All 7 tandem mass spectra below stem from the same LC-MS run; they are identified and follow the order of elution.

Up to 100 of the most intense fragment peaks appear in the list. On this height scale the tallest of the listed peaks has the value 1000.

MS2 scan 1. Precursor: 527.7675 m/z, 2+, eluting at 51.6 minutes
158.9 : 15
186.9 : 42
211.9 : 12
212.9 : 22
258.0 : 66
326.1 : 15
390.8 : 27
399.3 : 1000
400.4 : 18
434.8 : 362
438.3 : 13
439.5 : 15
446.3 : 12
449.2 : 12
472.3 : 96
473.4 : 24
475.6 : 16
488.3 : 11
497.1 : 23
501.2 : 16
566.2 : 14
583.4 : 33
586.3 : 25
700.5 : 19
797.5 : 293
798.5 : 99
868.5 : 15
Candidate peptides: {"DAAPNNPSLR": "high"}
Mods: none
Bond coverage: 4 of 9
Annotated peaks:
- 399.3: y7++
- 434.8: y8++
- 797.5: y7
- 798.5: y7 isotope
- 472.3: y4
- 258.0: b3
- 186.9: b2
- 583.4: b6
- 586.3: y5
- 473.4: y4 isotope

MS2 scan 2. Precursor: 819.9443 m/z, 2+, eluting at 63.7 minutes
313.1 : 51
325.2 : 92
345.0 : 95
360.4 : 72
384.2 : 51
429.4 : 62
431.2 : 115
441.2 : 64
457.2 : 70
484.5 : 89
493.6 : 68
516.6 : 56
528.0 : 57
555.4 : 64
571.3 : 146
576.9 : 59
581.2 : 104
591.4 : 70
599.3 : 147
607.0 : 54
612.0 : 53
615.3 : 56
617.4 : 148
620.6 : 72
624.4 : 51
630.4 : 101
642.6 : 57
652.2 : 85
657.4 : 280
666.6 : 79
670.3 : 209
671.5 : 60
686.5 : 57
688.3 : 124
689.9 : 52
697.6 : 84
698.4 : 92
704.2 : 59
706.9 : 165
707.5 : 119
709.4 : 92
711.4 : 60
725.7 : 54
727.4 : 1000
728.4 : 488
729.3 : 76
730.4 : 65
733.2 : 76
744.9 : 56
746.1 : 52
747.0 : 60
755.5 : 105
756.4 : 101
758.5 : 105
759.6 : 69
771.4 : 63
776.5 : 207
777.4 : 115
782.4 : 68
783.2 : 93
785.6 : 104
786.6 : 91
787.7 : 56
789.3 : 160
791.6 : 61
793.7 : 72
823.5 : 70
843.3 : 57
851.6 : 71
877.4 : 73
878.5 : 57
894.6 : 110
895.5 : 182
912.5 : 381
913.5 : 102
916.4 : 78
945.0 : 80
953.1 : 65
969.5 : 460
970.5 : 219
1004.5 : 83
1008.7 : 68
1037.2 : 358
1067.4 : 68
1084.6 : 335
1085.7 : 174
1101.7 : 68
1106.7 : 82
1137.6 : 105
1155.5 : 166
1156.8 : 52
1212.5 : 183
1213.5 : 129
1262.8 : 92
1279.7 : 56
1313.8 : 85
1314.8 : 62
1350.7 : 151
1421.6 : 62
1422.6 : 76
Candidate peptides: {"LLVTGADGNAPAQAAAAK": "high"}
Mods: none
Bond coverage: 12 of 17
Annotated peaks:
- 727.4: y8 or b8
- 969.5: y11
- 912.5: y10
- 1084.6: y12
- 657.4: y15++
- 970.5: y11 isotope
- 670.3: b7
- 1212.5: y14
- 895.5: b10-NH3 or y10-NH3
- 1085.7: y12 isotope
- 1155.5: y13
- 706.9: y16++
- 1350.7: b15
- 1213.5: y14 isotope
- 431.2: y5
- 1137.6: y13-H2O
- 913.5: y10 isotope
- 630.4: y7
- 709.4: b8-H2O or y8-H2O
- 652.2: b7-H2O
- 823.5: b9-H2O
- 1067.4: y12-NH3
- 555.4: b6
- 1421.6: b16
- 1279.7: b14

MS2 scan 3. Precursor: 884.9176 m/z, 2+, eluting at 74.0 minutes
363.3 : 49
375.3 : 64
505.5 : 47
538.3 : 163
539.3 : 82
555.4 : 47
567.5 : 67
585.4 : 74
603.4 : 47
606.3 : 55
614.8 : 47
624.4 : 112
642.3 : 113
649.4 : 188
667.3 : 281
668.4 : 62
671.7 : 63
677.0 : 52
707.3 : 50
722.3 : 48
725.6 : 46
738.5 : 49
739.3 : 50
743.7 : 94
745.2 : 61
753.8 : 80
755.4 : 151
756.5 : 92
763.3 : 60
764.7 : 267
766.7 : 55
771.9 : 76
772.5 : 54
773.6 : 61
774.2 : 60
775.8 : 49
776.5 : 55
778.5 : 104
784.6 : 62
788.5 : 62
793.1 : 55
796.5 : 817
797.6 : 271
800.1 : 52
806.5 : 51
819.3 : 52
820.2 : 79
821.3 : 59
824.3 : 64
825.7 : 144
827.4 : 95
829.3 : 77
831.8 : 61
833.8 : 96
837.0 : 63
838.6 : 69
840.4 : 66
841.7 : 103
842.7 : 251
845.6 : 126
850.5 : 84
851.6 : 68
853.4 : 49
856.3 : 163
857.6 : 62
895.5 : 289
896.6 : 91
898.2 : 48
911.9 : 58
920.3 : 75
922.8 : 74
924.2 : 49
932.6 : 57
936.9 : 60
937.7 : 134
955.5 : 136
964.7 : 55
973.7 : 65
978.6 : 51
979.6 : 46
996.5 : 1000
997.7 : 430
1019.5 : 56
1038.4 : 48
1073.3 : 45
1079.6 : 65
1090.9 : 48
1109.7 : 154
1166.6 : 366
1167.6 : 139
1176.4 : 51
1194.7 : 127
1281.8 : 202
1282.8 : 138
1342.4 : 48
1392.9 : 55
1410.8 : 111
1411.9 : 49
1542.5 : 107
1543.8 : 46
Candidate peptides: {"LSGTEDGLTVEEYEAR": "high"}
Mods: none
Bond coverage: 10 of 15
Annotated peaks:
- 996.5: y8
- 796.5: y6
- 997.7: y8 isotope
- 1166.6: y10
- 895.5: y7
- 667.3: y5
- 797.6: y6 isotope
- 1281.8: y11
- 649.4: y5-H2O
- 538.3: y4
- 1109.7: y9
- 755.4: b8-H2O
- 1167.6: y10 isotope
- 1282.8: y11 isotope
- 955.5: b10-H2O
- 642.3: b7-H2O
- 1410.8: y12
- 756.5: b8-H2O isotope
- 896.6: y7 isotope
- 585.4: b6-H2O
- 375.3: y3
- 668.4: y5 isotope
- 773.6: b8
- 978.6: y8-H2O
- 1411.9: y12 isotope
- 555.4: y9++
- 603.4: b6

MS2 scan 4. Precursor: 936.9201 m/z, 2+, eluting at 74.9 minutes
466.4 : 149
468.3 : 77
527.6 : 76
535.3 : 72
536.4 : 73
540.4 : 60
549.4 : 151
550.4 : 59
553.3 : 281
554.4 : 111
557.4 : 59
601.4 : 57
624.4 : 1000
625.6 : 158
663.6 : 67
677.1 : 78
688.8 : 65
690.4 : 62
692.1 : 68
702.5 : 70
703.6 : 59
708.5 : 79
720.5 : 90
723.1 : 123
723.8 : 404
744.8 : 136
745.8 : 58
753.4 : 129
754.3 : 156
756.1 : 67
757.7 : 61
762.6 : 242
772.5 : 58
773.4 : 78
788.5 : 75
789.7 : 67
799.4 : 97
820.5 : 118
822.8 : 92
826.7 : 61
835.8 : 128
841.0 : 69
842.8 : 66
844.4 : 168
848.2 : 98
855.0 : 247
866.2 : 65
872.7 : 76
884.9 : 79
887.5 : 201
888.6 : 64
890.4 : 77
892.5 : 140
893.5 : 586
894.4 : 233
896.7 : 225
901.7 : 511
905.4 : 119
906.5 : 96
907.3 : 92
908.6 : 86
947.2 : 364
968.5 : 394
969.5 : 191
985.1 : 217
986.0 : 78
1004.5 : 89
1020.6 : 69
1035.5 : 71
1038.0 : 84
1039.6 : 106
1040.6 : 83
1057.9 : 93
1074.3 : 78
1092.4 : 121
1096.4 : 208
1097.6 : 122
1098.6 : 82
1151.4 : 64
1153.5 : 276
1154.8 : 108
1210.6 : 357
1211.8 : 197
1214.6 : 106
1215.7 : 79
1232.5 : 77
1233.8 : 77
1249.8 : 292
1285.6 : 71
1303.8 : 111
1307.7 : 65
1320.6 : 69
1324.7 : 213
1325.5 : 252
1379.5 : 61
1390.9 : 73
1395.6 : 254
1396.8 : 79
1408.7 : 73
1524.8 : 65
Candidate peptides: {"DAYQANGGGANMVASGFSR": "high"}
Mods: none
Bond coverage: 11 of 18
Annotated peaks:
- 624.4: y6
- 968.5: y9
- 1210.6: y13
- 553.3: y5
- 1153.5: y12
- 1395.6: y15
- 762.6: y16++
- 1324.7: y14
- 1096.4: y11
- 887.5: b10-H2O
- 1211.8: y13 isotope
- 969.5: y9 isotope
- 625.6: y6 isotope
- 549.4: b5
- 466.4: y4
- 1097.6: y11 isotope
- 905.4: b10
- 554.4: y5 isotope
- 1039.6: y10
- 720.5: b7
- 1040.6: y10 isotope
- 1232.5: b13-NH3
- 535.3: y5-H2O
- 1320.6: b14
- 1307.7: y14-NH3
- 888.6: b10-H2O isotope
- 550.4: b5 isotope

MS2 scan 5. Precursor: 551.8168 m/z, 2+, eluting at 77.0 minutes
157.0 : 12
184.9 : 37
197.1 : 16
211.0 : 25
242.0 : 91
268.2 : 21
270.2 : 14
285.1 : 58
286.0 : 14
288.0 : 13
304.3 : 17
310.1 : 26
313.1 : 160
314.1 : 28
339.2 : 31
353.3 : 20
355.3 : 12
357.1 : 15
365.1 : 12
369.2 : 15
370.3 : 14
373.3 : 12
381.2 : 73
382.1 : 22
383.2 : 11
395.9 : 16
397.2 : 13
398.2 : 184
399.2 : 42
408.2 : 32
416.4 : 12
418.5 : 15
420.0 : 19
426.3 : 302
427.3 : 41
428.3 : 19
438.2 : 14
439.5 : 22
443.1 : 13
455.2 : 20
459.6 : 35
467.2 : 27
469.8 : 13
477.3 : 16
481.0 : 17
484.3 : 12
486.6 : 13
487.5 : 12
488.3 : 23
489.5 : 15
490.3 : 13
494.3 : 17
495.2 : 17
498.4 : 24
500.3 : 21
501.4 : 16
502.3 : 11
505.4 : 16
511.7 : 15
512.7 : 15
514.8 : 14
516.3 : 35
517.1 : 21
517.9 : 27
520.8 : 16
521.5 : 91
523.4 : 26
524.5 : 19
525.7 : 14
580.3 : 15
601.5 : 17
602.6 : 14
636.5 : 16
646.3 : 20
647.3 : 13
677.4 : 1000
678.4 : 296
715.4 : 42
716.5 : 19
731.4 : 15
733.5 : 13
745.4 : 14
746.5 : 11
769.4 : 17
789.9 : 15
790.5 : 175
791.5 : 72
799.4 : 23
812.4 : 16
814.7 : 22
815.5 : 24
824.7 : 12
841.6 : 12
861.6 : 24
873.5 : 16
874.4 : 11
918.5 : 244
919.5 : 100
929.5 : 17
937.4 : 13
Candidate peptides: {"ALGALPLYER": "high"}
Mods: none
Bond coverage: 8 of 9
Annotated peaks:
- 677.4: y5
- 426.3: b5
- 678.4: y5 isotope
- 918.5: y8
- 398.2: a5
- 790.5: y6
- 313.1: b4
- 919.5: y8 isotope
- 242.0: b3
- 791.5: y6 isotope
- 285.1: a4
- 427.3: b5 isotope
- 516.3: y9++
- 408.2: b5-H2O
- 339.2: y5++
- 467.2: y3
- 523.4: b6
- 861.6: y7
- 799.4: b8

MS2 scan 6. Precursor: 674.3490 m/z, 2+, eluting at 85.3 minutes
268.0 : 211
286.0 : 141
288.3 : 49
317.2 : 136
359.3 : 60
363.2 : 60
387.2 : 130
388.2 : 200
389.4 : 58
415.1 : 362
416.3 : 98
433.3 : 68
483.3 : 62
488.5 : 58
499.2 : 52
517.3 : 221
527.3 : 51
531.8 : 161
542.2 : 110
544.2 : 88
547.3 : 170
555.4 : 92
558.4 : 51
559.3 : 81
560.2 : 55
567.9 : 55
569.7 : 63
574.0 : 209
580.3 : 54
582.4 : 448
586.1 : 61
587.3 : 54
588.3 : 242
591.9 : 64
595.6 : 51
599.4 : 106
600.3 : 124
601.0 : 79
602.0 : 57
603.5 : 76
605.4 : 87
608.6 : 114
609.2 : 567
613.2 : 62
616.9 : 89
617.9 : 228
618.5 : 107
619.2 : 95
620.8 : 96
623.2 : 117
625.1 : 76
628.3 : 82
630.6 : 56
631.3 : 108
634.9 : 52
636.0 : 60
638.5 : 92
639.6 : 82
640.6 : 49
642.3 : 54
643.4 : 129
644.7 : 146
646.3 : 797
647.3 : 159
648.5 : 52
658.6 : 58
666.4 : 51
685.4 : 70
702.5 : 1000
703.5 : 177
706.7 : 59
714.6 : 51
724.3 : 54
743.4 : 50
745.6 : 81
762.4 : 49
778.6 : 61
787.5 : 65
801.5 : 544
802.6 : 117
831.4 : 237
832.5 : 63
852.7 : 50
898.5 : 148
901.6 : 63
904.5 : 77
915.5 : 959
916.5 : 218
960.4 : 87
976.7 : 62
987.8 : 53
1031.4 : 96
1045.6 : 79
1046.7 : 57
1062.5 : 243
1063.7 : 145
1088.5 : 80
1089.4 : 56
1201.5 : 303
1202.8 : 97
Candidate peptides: {"(+42.01)-AATFNVNAEAGLK": "high"}
Mods: acetylation on the N-terminus
Bond coverage: 12 of 12
Annotated peaks:
- 702.5: y7
- 915.5: y9
- 646.3: b6
- 801.5: y8
- 582.4: y11++
- 415.1: b4-H2O
- 1201.5: b12
- 1062.5: y10
- 588.3: y6
- 831.4: b8
- 617.9: y12++
- 517.3: y5
- 916.5: y9 isotope
- 388.2: y4
- 703.5: y7 isotope
- 547.3: b5
- 531.8: y10++
- 647.3: b6 isotope
- 898.5: y9-NH3
- 1063.7: y10 isotope
- 286.0: b3
- 317.2: y3
- 802.6: y8 isotope
- 416.3: b4-H2O isotope
- 1031.4: b10
- 960.4: b9
- 628.3: b6-H2O
- 1088.5: b11
- 1045.6: y10-NH3
- 685.4: y7-NH3
- 433.3: b4
- 832.5: b8 isotope
- 389.4: y4 isotope
- 1046.7: y10-NH3 isotope
- 1089.4: b11 isotope
- 499.2: y5-H2O
- 743.4: b7-NH3

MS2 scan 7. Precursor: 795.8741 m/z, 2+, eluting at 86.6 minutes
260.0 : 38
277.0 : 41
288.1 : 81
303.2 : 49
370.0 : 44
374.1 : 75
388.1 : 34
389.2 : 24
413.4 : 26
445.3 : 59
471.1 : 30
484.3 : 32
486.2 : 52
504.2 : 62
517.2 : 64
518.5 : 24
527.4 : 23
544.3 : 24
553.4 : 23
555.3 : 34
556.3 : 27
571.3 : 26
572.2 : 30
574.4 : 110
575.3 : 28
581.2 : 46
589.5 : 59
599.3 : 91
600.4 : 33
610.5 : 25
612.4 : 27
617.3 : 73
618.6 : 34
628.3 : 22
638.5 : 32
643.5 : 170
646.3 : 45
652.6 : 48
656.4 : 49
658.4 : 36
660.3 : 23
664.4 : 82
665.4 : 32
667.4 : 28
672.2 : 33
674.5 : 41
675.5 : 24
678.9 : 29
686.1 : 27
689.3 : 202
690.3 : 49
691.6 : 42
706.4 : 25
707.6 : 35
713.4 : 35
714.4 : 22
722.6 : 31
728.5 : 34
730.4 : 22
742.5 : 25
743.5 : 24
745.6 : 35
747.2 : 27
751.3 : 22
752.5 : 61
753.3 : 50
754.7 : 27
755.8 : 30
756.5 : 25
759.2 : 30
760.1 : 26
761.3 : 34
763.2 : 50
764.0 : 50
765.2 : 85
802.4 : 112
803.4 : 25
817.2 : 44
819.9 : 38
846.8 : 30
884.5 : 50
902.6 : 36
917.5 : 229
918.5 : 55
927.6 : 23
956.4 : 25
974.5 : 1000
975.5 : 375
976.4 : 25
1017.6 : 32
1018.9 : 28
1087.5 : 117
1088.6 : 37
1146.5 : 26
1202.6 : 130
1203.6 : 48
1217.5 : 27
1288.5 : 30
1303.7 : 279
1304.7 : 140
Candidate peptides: {"TWTDIGDLDEAAAGR": "high"}
Mods: none
Bond coverage: 11 of 14
Annotated peaks:
- 974.5: y10
- 975.5: y10 isotope
- 1303.7: y13
- 917.5: y9
- 689.3: y7
- 643.5: y13-H2O++
- 1304.7: y13 isotope
- 1202.6: y12
- 1087.5: y11
- 802.4: y8
- 574.4: y6
- 599.3: b5-H2O
- 288.1: b2
- 617.3: b5
- 504.2: b4
- 445.3: y5
- 918.5: y9 isotope
- 486.2: b4-H2O
- 884.5: b8-H2O
- 303.2: y3
- 656.4: b6-H2O
- 690.3: y7 isotope
- 1203.6: y12 isotope
- 674.5: b6
- 1088.6: y11 isotope
- 902.6: b8
- 600.4: b5-H2O isotope
- 1017.6: b9
- 1288.5: b12
- 575.3: y6 isotope
- 1217.5: b11
- 1146.5: b10
- 803.4: y8 isotope
- 675.5: b6 isotope

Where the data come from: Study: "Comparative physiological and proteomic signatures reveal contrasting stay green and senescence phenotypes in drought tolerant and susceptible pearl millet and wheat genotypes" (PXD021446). Species listed for the study: Triticum aestivum and [Pennisetum] glaucum subsp. monodii. Comparative physiological and proteomic study of drought stress responses in drought-tolerant and susceptible genotypes of pearl millet (843-22B, ICTP8203) and wheat (White Fife, TRI 5630). Roots, leaves and seeds were collected from well-watered control and drought-stressed plants with four biological replicates per condition to define stay-green and senescence proteome signatures. Peptides were generated by digestion with trypsin. Run on LTQ Orbitrap Elite, fragmented with CID. Low-resolution MS/MS; allow 0.5 m/z on fragment masses.